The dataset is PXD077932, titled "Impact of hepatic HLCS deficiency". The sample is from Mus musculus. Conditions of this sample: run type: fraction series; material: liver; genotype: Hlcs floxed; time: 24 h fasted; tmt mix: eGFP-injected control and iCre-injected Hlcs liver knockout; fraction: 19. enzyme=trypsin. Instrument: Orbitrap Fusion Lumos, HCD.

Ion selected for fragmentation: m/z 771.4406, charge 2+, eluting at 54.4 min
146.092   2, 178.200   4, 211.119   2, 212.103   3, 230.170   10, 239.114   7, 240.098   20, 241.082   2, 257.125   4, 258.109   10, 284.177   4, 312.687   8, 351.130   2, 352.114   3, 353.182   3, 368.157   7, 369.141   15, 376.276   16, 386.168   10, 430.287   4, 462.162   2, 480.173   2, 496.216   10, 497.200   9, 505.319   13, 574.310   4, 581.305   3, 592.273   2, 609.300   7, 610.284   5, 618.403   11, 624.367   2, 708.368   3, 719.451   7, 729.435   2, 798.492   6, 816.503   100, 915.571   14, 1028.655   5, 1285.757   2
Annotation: 816.503 y5, 240.098 b2-NH3, 376.276 y1, 369.141 b3-NH3, 915.571 y6, 505.319 y2, 618.403 y3, 258.109 int QE, 496.216 b4-H2O, 230.170 tag ion, 386.168 b3, 497.200 b4-NH3, 609.300 b5-H2O, 239.114 b2-H2O, 719.451 y4, 368.157 b3-H2O, 798.492 y5-H2O, 610.284 b5-NH3, 1028.655 y7, 257.125 b2, 708.368 b6-H2O, 1285.757 y9
Putative peptide: QQEQLVPTLEK(tmt) (0.99)
Mods: a TMT 6/10/11-plex tag on K11
Chemical formula: C65[13C]4H117N16[15N]O22
Calculated monoisotopic mass: 1540.8664 Da
Bond coverage: 9 of 10
Protein's organism: Mus musculus
Measured neutral mass: 1540.867 Da
Order not fixed by the main ion series: none